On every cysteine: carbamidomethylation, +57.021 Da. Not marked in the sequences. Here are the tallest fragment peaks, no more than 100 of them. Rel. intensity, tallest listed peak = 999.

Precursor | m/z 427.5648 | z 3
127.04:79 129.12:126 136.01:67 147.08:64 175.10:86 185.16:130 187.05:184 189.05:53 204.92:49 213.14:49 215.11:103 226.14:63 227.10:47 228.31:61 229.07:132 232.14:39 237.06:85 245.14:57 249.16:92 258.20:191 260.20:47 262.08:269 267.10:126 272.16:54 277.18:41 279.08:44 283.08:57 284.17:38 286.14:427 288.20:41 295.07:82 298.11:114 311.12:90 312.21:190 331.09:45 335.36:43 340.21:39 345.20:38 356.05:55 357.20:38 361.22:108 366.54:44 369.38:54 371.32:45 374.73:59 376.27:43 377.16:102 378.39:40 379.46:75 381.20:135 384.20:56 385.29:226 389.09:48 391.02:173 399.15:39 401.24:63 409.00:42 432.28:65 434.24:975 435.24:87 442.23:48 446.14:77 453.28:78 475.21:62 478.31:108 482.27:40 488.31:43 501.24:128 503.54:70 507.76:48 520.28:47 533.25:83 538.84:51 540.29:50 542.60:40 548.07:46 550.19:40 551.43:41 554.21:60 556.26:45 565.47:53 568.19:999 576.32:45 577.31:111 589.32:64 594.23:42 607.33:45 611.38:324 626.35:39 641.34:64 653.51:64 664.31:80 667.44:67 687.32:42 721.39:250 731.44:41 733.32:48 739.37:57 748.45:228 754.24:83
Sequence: VHLQVGNVGDSR
Conf.: secure
Other contenders: n/a
Precursor error: +7.2 ppm
Explained intensity: 24%
Bonds covered: 8 of 11
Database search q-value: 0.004
Observed mass: 1279.673 Da
Order not shown by the fragments: V1-H2, L3-Q4, G6-N7
Ion assignments: 175.10 = y1, 237.06 = b2, 262.08 = y2, 267.10 = y5(2+), 377.16 = y3, 434.24 = y4, 435.24 = y4 M+1, 478.31 = b4, 501.24 = b10-H2O(2+), 533.25 = y5, 577.31 = b5, 748.45 = b7

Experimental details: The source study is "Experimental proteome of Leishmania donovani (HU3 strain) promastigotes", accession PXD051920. This sample is of Leishmania donovani origin. Digested with trypsin. Spectrometer: LTQ Orbitrap Velos. Fragments were measured at unit resolution, so match them within 0.5 m/z.